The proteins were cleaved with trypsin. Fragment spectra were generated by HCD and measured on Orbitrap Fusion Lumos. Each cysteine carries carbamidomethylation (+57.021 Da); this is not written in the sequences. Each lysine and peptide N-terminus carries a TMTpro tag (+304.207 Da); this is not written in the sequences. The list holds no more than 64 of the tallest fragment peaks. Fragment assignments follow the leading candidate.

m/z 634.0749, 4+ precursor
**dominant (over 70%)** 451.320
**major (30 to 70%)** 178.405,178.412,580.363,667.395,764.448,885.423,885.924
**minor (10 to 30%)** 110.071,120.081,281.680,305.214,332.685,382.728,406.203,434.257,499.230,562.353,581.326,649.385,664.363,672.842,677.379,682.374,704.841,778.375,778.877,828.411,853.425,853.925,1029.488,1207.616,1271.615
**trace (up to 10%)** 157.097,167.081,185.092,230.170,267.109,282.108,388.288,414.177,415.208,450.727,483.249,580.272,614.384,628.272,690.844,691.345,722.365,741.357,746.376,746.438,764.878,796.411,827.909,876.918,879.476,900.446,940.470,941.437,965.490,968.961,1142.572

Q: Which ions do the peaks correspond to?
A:
110.071  Imm-H
120.081  Imm-F
157.097  int. PS-CO
167.081  int. PS-H2O
185.092  int. PS
267.109  int. EH
281.680  y2-H2O^2+
305.214  tag ion
382.728  y4^2+
414.177  int. EHF
434.257  b1
451.320  y1
499.230  int. HFVD
562.353  y2-H2O
580.363  y2
581.326  b2
649.385  y3-H2O
664.363  b3-H2O
667.395  y3
682.374  b3
704.841  b9^2+
746.438  y4-H2O
764.448  y4
778.375  b10^2+
778.877  b10^2+ 13C
827.909  b11^2+
828.411  b11^2+ 13C
879.476  y5
885.423  b12^2+
885.924  b12^2+ 13C
900.446  b5
965.490  b6-CH4SO
1029.488  b6
1142.572  b7
1207.616  b8-CH4SO
1271.615  b8

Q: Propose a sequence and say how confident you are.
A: EFTM(+15.99)AEIEHFVDPSEK (confident)

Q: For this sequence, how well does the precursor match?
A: Using the theoretical m/z of 634.0749, one obtains an error of +0.1 ppm.

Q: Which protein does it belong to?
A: Glycine--tRNA ligase (GARS1, P41250), residues 345 to 360.